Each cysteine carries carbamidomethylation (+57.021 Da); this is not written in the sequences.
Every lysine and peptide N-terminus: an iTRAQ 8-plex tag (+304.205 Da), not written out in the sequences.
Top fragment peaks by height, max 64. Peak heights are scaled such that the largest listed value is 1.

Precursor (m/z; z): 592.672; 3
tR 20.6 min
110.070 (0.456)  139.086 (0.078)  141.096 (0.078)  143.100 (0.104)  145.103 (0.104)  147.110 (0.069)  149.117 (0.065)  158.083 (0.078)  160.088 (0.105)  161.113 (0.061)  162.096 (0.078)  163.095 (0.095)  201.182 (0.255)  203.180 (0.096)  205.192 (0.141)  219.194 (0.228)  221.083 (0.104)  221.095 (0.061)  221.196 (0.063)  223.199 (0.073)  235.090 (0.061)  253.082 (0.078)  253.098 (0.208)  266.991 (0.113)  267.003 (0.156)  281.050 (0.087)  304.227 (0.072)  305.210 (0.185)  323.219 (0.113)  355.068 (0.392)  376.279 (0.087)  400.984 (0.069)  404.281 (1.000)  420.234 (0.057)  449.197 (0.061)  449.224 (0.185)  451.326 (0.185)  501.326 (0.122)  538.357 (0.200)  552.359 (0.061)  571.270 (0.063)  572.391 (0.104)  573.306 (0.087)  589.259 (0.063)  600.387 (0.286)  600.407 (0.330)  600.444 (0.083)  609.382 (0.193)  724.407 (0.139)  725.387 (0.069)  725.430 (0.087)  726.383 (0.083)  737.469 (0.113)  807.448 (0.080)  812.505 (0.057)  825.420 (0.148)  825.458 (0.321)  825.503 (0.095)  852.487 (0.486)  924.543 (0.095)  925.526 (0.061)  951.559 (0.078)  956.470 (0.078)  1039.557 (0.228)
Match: VPVHDVTDASK
Posterior probability: 99%
Intensity explained: 43%
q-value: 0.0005
From protein: Calponin-homology (CH) domain-containing protein (FLNA, A0ABI7VSR4)
Protein positions: 1440-1450
Neutral mass: 1774.994 Da
Matched peaks: {"110.070": "immonium H", "404.281": "b1+", "451.326": "y1+", "501.326": "b2+", "538.357": "y2+", "600.407": "b3+", "609.382": "y3+", "724.407": "y4+", "737.469": "b4+", "807.448": "y5-H2O+", "825.458": "y5+", "852.487": "b5+", "924.543": "y6+", "951.559": "b6+", "1039.557": "y7+"}

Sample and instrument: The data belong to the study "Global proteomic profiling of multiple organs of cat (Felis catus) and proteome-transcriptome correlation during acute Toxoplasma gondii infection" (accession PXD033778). Species sampled: Felis catus. Sample conditions: time: 7 days post-infection. Protein digestion was performed with trypsin. Which instrument? TripleTOF 5600.